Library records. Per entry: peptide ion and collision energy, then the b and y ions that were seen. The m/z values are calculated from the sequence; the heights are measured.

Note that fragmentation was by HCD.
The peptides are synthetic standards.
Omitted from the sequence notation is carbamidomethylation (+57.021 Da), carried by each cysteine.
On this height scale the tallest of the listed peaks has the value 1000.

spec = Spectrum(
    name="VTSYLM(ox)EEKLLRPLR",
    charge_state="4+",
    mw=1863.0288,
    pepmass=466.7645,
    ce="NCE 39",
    peakList=[(577.356,1000,"y9++"),(650.874,640,"y10++"),(512.835,543,"y8++"),(448.314,501,"y7++"),(175.119,454,"y1"),(385.256,353,"y3"),(707.416,345,"y11++"),(201.123,214,"b2"),(384.266,128,"y6++"),(471.946,94,"y11+++"),(788.948,84,"y12++"),(434.252,79,"y10+++"),(654.441,63,"y5"),(327.724,52,"y5++"),(541.357,49,"y4"),(767.525,40,"y6"),(895.620,38,"y7"),(555.312,33,"y13+++"),(526.301,32,"y12+++"),(1153.705,19,"y9"),(288.203,15,"y2"),(271.182,14,"y4++"),(1024.663,13,"y8")]
)

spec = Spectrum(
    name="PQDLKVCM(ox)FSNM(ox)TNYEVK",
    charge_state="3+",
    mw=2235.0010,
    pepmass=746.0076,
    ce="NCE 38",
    peakList=[(341.146,1000,"b3"),(226.119,874,"b2"),(147.113,860,"y1"),(246.181,718,"y2"),(454.230,491,"b4"),(538.287,360,"y4"),(753.378,346,"y6"),(652.330,323,"y5"),(375.224,229,"y3"),(582.325,186,"b5"),(681.393,150,"b6"),(1014.456,78,"y8"),(1101.488,72,"y9"),(900.413,69,"y7"),(668.805,64,"b11++")]
)

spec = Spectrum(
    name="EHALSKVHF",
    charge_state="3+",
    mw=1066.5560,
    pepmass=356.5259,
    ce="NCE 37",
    peakList=[(303.145,1000,"y2"),(267.109,615,"b2"),(166.086,580,"y1"),(338.146,424,"b3"),(402.214,225,"y3"),(530.309,102,"y4"),(617.341,83,"y5")]
)

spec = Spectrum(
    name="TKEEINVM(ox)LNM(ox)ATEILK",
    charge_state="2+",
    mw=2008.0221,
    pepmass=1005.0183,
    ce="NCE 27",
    peakList=[(1195.606,1000,"y10"),(814.430,843,"b7"),(1408.717,839,"y12"),(1294.675,676,"y11"),(230.150,527,"b2"),(601.319,510,"b5"),(260.197,479,"y2"),(488.235,443,"b4"),(373.281,428,"y3"),(147.113,389,"y1"),(1048.571,324,"y9"),(1188.593,312,"b10"),(935.487,306,"y8"),(875.424,305,"b15++"),(1521.802,277,"y13"),(359.193,273,"b3")]
)

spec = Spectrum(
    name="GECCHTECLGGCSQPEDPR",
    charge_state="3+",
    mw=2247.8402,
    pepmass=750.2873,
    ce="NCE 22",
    peakList=[(613.294,1000,"y5"),(272.172,885,"y2"),(989.345,812,"b17++"),(818.784,676,"b14++"),(741.353,433,"y6"),(1102.458,205,"y10"),(828.385,99,"y7"),(1147.396,97,"b9"),(1636.561,83,"b14"),(754.755,78,"b13++"),(307.151,75,"y5++"),(1034.312,74,"b8"),(494.711,70,"y8++"),(602.713,69,"b10++"),(1204.418,62,"b10"),(711.239,61,"b12++")]
)

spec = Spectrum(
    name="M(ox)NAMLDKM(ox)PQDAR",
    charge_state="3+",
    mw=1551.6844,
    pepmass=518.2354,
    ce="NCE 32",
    peakList=[(586.294,1000,"y5"),(246.156,564,"y2"),(175.119,386,"y1"),(646.310,260,"y11++"),(545.271,226,"y9++"),(262.086,220,"b2"),(733.330,189,"y6"),(333.123,187,"b3"),(293.651,167,"y5++"),(431.216,150,"y7++"),(610.792,123,"y10++"),(488.729,113,"y8++"),(489.242,84,"y4"),(861.425,67,"y7"),(976.452,67,"y8"),(367.169,65,"y6++"),(361.183,62,"y3")]
)

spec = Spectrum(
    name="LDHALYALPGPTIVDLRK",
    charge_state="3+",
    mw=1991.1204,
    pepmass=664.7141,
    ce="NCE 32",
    peakList=[(784.399,1000,"b7"),(548.330,950,"y10++"),(1095.652,587,"y10"),(897.483,544,"b8"),(471.293,544,"y8++"),(416.298,500,"y3"),(998.599,442,"y9"),(630.393,429,"y5"),(713.362,279,"b6"),(437.214,277,"b4"),(941.578,257,"y8"),(743.477,251,"y6"),(550.298,230,"b5"),(844.525,219,"y7"),(499.803,161,"y9++"),(531.325,151,"y4"),(366.177,150,"b3"),(147.113,145,"y1"),(1051.557,67,"b10"),(604.872,42,"y11++"),(1279.773,40,"y12"),(303.214,38,"y2"),(640.390,36,"y12++"),(392.703,35,"b7++"),(422.766,33,"y7++"),(229.118,25,"b2")]
)

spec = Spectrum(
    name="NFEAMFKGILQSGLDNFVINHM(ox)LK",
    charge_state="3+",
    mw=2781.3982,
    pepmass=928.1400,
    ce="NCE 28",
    peakList=[(262.119,1000,"b2"),(771.418,951,"y6"),(870.487,855,"y7"),(958.009,827,"y17++"),(462.198,715,"b4"),(956.967,647,"b17++"),(391.161,631,"b3"),(658.334,606,"y5"),(1038.508,494,"b9"),(1261.151,467,"y22++"),(566.303,463,"y9++"),(1196.629,396,"y21++"),(593.239,374,"b5"),(1095.591,359,"y19++"),(544.291,330,"y4"),(1131.598,323,"y9"),(1151.592,321,"b10"),(752.385,320,"y13++"),(1246.625,314,"y10"),(1022.056,307,"y18++"),(872.956,294,"y15++"),(1017.555,275,"y8"),(1161.111,265,"y20++"),(740.307,255,"b6"),(623.816,253,"y10++"),(929.498,250,"y16++"),(407.232,233,"y3"),(708.869,228,"y12++"),(435.747,203,"y7++"),(883.433,189,"b16++"),(1503.762,182,"y13"),(509.281,163,"y8++"),(925.424,160,"b8"),(1651.815,160,"b15"),(1279.650,158,"b11"),(147.113,146,"y1"),(826.411,136,"b15++"),(680.358,127,"y11++"),(640.329,123,"b11++"),(816.414,117,"y14++"),(712.356,110,"b13++"),(260.197,76,"y2"),(868.402,76,"b7")]
)

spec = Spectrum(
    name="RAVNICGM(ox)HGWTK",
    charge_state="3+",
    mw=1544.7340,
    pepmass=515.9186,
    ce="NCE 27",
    peakList=[(441.257,1000,"b4"),(554.341,743,"b5"),(832.377,540,"y7"),(649.798,522,"b11++"),(147.113,482,"y1"),(700.322,364,"b12++"),(491.261,351,"y4"),(628.320,337,"y5"),(556.758,326,"b10++"),(992.408,312,"y8"),(496.707,271,"y8++"),(248.160,267,"y2"),(659.805,191,"y11++"),(314.664,189,"y5++"),(771.393,173,"b7"),(416.692,160,"y7++"),(918.428,111,"b8"),(528.247,109,"b9++"),(277.674,104,"b5++"),(553.250,101,"y9++"),(221.132,96,"b4++"),(327.214,85,"b3"),(714.372,80,"b6"),(357.689,78,"b6++"),(434.240,63,"y3")]
)

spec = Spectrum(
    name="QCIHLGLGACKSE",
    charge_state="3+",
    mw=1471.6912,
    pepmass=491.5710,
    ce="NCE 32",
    peakList=[(523.218,1000,"y4"),(651.277,992,"y6"),(289.096,567,"b2"),(363.187,522,"y3"),(821.382,417,"y8"),(235.092,283,"y2"),(539.240,255,"b4"),(594.255,243,"y5"),(148.060,180,"y1"),(934.466,150,"y9"),(402.181,131,"b3"),(709.345,130,"b6"),(297.631,129,"y5++"),(764.361,121,"y7"),(536.266,110,"y10++"),(262.113,82,"y4++"),(355.176,72,"b6++"),(270.123,70,"b4++"),(326.142,42,"y6++"),(672.824,42,"y12++"),(592.808,40,"y11++"),(467.737,21,"y9++"),(950.488,20,"b9"),(1110.518,16,"b10"),(382.684,15,"y7++"),(1071.525,15,"y10"),(555.763,14,"b10++")]
)

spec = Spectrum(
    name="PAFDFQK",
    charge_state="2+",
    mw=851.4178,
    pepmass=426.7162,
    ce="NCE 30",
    peakList=[(755.372,1000,"y6"),(684.335,791,"y5"),(169.097,705,"b2"),(147.113,400,"y1"),(431.193,370,"b4"),(422.240,322,"y3"),(537.267,205,"y4"),(275.171,171,"y2"),(316.166,112,"b3"),(578.261,74,"b5")]
)

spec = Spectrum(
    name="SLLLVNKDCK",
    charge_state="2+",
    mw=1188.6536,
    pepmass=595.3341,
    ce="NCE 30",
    peakList=[(763.377,1000,"y6"),(201.123,965,"b2"),(876.461,932,"y7"),(314.207,843,"b3"),(495.276,655,"y8++"),(307.143,640,"y2"),(664.308,571,"y5"),(989.545,540,"y8"),(883.525,303,"b8"),(438.734,271,"y7++"),(427.292,199,"b4"),(422.170,139,"y3"),(147.113,134,"y1"),(550.265,116,"y4"),(551.818,82,"y9++"),(382.192,61,"y6++"),(1043.555,42,"b9"),(526.360,39,"b5")]
)

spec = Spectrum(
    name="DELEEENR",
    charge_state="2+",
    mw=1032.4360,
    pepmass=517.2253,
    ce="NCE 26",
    peakList=[(245.077,1000,"b2"),(676.290,843,"y5"),(789.374,699,"y6"),(547.247,540,"y4"),(395.190,312,"y6++"),(358.161,210,"b3"),(418.204,151,"y3"),(289.162,86,"y2"),(487.203,78,"b4"),(175.119,26,"y1"),(616.246,16,"b5"),(338.648,10,"y5++"),(459.712,9,"y7++"),(745.289,3,"b6"),(918.416,2,"y7"),(274.127,1,"y4++")]
)

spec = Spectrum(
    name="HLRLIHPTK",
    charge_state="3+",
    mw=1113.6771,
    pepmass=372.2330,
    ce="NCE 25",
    peakList=[(385.743,1000,"b6++"),(147.113,443,"y1"),(770.478,412,"b6"),(345.213,408,"y3"),(633.419,380,"b5"),(489.316,339,"y8++"),(484.793,329,"b8++"),(248.160,119,"y2"),(434.269,112,"b7++"),(317.213,87,"b5++"),(432.774,48,"y7++"),(251.150,43,"b2"),(520.335,38,"b4"),(407.251,37,"b3"),(204.129,35,"b3++"),(482.272,32,"y4"),(241.640,32,"y4++"),(173.110,15,"y3++")]
)